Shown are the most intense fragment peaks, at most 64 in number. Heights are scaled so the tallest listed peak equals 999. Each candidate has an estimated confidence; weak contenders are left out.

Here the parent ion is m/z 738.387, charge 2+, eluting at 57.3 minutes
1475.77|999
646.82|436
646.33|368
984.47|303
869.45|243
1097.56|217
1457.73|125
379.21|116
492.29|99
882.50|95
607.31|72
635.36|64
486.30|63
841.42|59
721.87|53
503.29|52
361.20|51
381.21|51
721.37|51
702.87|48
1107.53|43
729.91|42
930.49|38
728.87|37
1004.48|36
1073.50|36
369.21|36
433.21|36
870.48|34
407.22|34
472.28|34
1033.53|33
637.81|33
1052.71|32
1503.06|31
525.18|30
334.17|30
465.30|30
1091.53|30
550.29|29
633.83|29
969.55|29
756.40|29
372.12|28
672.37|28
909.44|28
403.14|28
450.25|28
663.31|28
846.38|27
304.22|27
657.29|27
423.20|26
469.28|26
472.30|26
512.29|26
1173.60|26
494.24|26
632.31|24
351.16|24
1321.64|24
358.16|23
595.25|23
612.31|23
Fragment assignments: y_8 (869.45); y_9 +D (984.47); y_10 +L (1097.56); b_3 +HLQ (379.21); b_4 +L (492.29); b_5 +D (607.31); b_6 +N (721.37); b_3-H2O (361.20); prec (1475.77)
First choice: HLQLDNSEAALHK - probable, 90%
Elemental formula: C63H102N20O21; Monoisotopic mass: 1474.7528 Da; Bonds covered: 4 of 12; Neutral mass: 1474.759 Da; Stretches of unproven order: H1-Q3, S7-K13

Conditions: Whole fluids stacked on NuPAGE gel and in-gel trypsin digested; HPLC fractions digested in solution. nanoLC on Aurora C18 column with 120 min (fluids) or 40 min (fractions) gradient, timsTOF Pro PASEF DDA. Proteolytic enzyme: trypsin. Which instrument? timsTOF Pro.